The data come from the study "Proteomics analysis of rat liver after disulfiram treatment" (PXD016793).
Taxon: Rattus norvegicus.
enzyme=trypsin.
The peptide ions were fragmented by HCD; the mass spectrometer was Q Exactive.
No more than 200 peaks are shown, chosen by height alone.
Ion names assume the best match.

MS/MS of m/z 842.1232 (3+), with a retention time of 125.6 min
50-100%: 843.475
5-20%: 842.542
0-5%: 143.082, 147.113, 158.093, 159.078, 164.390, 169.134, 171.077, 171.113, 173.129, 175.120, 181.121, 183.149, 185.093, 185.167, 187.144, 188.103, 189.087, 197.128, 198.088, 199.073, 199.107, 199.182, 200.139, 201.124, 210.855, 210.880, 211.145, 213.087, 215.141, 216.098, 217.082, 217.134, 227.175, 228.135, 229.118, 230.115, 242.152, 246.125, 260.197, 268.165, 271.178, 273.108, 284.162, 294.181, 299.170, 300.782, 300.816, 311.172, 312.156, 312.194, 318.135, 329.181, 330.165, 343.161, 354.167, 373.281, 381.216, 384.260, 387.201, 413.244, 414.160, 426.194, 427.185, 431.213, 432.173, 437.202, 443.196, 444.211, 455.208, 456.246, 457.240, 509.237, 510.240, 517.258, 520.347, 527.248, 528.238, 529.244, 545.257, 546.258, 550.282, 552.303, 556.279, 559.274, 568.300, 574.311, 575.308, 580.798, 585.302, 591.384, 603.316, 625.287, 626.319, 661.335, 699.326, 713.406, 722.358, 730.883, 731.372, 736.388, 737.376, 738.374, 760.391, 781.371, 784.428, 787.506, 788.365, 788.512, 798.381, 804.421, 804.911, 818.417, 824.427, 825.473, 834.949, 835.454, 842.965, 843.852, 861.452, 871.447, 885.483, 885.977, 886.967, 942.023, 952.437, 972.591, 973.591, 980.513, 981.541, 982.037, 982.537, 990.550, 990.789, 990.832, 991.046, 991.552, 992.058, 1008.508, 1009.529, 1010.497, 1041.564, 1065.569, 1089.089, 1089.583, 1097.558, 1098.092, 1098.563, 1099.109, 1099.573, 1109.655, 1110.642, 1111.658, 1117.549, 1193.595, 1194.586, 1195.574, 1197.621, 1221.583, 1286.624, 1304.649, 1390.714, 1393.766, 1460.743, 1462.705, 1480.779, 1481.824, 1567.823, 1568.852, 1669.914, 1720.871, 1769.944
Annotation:
- 147.113: y1 +K
- 260.197: y2 +L
- 373.281: y3 +L
- 187.144: y3 2+
- 520.347: y4 +F
- 591.384: y5 +A
- 787.506: y7 +PV
- 972.591: y9 +GQ
- 1109.655: y10 +H
- 784.428: y15 2+
- 834.949: y16 2+ +T
- 1769.944: y17 +T
- 885.483: y17 2+
- 942.023: y18 2+ +L
- 990.550: y19 2+ +P
- 1098.092: y21 2+ +NT
- 217.082: b2 +TD
- 330.165: b3 +I
- 444.211: b4 +N
- 545.257: b5 +T
- 981.541: y19-H2O 2+
- 982.037: y19-NH3 2+
- 1089.089: y21-H2O 2+
- 1089.583: y21-NH3 2+
- 199.073: b2-H2O
- 312.156: b3-H2O
- 426.194: b4-H2O
- 427.185: b4-NH3
- 527.248: b5-H2O
- 528.238: b5-NH3
- 625.287: b6-NH3
- 737.376: b7-H2O
- 738.374: b7-NH3
- 189.087: a2
- 517.258: a5
- 169.134: int. PV-CO
- 171.113: int. VA
- 183.149: int. PL-CO
- 188.103: int. NT-CO
- 197.128: int. PV
- 198.088: int. NT-H2O
- 199.107: int. TP
- 199.182: int. LL-CO
- 200.139: int. IN-CO
- 201.124: int. DI-CO
- 211.145: int. PL
- 215.141: int. LT
- 216.098: int. NT
- 227.175: int. LL
- 228.135: int. IN
- 229.118: int. DI
- 268.165: int. PVA
- 294.181: int. TPL-H2O
- 311.172: int. INT-H2O
- 312.194: int. TPL
- 329.181: int. INT
- 343.161: int. DIN
- 529.244: b5-NH3 M+1
- 546.258: b5 M+1
- 788.512: y7 M+1
- 835.454: y16 2+ M+1
- 885.977: y17 2+ M+1
- 973.591: y9 M+1
- 982.537: y19-NH3 2+ M+1
- 991.046: y19 2+ M+1
- 991.552: y19 2+ M+2
- 992.058: y19 2+ M+3
Best candidate: TDINTPLTTSSGNLHGQPVAFLLK (confidence 0.99)
PTMs: none; Elemental formula: C112H182N30O36; Theoretical neutral mass: 2523.3333 Da; Precursor mass error: +5.7 ppm; Backbone bonds with an ion: 16 of 23; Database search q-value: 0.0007; Protein: Arginase-1 (Arg1, P07824); Protein positions: 127-150; Neutral mass: 2523.348 Da; Residues whose order the peaks leave open: T1-D2, S10-L14, G16-Q17, P18-V19